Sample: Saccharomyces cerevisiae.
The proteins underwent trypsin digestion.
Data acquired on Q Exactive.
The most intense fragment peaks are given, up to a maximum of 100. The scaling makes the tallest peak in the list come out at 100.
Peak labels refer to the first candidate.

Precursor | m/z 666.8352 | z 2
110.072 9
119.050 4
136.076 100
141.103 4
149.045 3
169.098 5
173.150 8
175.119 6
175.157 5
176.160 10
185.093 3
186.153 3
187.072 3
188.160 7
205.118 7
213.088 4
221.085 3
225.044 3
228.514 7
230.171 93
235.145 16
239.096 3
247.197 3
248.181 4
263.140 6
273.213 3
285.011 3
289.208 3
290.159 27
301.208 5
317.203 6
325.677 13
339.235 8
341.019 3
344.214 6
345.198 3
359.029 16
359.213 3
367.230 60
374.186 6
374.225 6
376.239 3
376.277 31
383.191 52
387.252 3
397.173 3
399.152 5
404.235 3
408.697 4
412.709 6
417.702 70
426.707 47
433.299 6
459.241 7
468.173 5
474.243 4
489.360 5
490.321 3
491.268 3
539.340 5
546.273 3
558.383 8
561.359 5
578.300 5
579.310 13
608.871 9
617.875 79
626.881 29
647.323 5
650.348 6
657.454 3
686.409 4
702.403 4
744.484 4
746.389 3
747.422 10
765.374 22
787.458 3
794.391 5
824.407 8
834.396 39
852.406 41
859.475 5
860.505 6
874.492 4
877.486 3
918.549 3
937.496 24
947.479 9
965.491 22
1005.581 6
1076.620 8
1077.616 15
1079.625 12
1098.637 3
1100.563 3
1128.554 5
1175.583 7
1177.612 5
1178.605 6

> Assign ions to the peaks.
205.118,y(2)+
367.230,b(1)+
579.310,b(3)+
650.348,b(4)+
765.374,b(5)+
383.191,b(5)++
852.406,b(6)+
426.707,b(6)++
965.491,b(7)+
1128.554,b(8)+
374.186,b(5)-H2O++
834.396,b(6)-H2O+
417.702,b(6)-H2O++
947.479,b(7)-H2O+
474.243,b(7)-H2O++
339.235,a(1)+
824.407,a(6)+
937.496,a(7)+
1100.563,a(8)+
185.093,internal PD-CO
187.072,internal DA
213.088,internal PD
235.145,internal YV-CO
263.140,internal YV
399.152,internal PDAD
110.072,imm. H
136.076,imm. Y
230.171,intact tag

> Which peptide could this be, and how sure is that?
[+229.1629]-HPDADSLYVS
Est. probability: 0.99